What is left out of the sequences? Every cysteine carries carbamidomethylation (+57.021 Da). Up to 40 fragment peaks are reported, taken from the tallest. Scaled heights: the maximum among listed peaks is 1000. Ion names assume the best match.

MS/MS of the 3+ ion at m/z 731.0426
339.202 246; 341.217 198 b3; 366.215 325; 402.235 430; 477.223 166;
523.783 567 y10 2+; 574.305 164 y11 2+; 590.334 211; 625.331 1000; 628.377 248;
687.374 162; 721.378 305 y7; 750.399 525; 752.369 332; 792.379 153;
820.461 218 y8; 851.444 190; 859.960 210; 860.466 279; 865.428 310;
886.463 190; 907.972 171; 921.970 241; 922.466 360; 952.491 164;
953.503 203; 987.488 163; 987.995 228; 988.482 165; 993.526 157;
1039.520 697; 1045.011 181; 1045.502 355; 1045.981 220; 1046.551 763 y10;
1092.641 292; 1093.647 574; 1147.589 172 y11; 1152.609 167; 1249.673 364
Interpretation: NLLFCPDAITPEVMGSLSVK
Conf.: fairly confident, 90%
Mods: only the fixed ones; Mass error: -0.2 ppm; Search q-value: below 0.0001; Protein match: non-specific serine/threonine protein kinase (BHS09_23985, A0AAE6G2T7); Residues: 262-281; Order not shown by the fragments: N1-L3, F4-I9, P11-E12, M14-K20
Likely co-fragmented peptide: LVPLSTVFDAFPR (2+, m/z 731.41): y6 752.369, y7 851.444, y8 952.491, y9 1039.520, y10 1152.609

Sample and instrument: Source species: Myxococcus xanthus. Sample conditions: material: cells; treatment: biotin 100 µM and cephalexin 35 µg/ml; time: 4 h; medium: 1% CTT liquid medium; extract: streptavidin enrichment of biotinylated proteins, on-bead tryptic digest. Proteolytic enzyme: trypsin. MS/MS on Orbitrap Exploris 480, fragmentation by HCD.